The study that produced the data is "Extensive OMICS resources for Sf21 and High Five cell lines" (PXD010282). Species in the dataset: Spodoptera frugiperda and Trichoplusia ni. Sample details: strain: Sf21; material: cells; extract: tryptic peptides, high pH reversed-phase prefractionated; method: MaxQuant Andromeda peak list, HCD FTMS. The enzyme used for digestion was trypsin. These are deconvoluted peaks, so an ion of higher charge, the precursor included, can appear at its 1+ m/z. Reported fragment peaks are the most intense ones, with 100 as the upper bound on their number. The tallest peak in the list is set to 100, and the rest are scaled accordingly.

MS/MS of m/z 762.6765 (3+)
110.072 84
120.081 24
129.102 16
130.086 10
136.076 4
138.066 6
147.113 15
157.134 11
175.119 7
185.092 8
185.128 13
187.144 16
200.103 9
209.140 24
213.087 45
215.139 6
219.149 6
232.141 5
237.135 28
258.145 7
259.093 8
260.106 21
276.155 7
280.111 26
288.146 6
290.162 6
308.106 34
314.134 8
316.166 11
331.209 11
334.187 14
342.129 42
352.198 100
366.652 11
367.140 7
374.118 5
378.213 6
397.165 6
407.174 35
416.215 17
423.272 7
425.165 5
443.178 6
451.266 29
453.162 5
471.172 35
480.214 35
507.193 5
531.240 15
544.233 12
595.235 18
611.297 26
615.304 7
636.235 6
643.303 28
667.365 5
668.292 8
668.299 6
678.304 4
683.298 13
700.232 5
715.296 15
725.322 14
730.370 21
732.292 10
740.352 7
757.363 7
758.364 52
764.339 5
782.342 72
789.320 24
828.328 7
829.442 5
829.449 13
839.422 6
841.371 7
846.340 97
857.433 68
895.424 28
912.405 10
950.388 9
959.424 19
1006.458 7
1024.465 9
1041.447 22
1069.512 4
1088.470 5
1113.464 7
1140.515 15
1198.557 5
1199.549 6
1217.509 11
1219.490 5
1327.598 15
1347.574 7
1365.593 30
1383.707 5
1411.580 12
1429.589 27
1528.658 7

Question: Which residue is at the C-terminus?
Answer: K, lysine.

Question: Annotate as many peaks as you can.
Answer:
147.113 → y1 +K
276.155 → y2 +E
480.214 → y4 +GM[Oxidation]
595.235 → y5 +D
732.292 → y6 +H
366.652 → y6 2+
789.320 → y7 +G
846.340 → y8 +G
959.424 → y9 +I
1088.470 → y10 +E
1217.509 → y11 +E
1429.589 → y13 +PD
715.296 → y13 2+
1528.658 → y14 +V
215.139 → b2 +TL
352.198 → b3 +H
451.266 → b4 +V
611.297 → b5 +C[Carbamidomethyl]
758.364 → b6 +F
857.433 → b7 +V
1069.512 → b9 +PD
1198.557 → b10 +E
1327.598 → b11 +E
129.102 → y1-H2O
130.086 → y1-NH3
258.145 → y2-H2O
416.215 → y4-CH4SO
531.240 → y5-CH4SO
668.299 → y6-CH4SO
725.322 → y7-CH4SO
782.342 → y8-CH4SO
828.328 → y8-H2O
895.424 → y9-CH4SO
1024.465 → y10-CH4SO
1365.593 → y13-CH4SO
1411.580 → y13-H2O
683.298 → y13-CH4SO 2+
334.187 → b3-H2O
740.352 → b6-H2O
839.422 → b7-H2O
187.144 → a2
423.272 → a4
730.370 → a6
829.442 → a7
185.092 → internal-PD-CO
209.140 → internal-HV-CO
213.087 → internal-PD
237.135 → internal-HV
259.093 → internal-EE
260.106 → internal-VC[Carbamidomethyl]
280.111 → internal-C[Carbamidomethyl]F-CO
308.106 → internal-C[Carbamidomethyl]F
342.129 → internal-PDE
374.118 → internal-DEE
397.165 → internal-HVC[Carbamidomethyl]
407.174 → internal-VC[Carbamidomethyl]F
471.172 → internal-PDEE
544.233 → internal-HVC[Carbamidomethyl]F
110.072 → H immonium
120.081 → F immonium

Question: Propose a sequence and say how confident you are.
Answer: TLHVC[Carbamidomethyl]FVPDEEIGGHDGM[Oxidation]EK - firm, 99%

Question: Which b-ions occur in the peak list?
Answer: b2, b3, b4, b5, b6, b7, b9, b10 and b11.

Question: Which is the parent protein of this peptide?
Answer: N-acyl-aliphatic-L-amino acid amidohydrolase (SFRICE_007171, A0A2H1VZW7, Spodoptera frugiperda), residues 136 to 155 (not unique: other genes encoding it, 2).

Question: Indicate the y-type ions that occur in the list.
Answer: y1, y2, y4, y5, y6, y7, y8, y9, y10, y11, y13 and y14.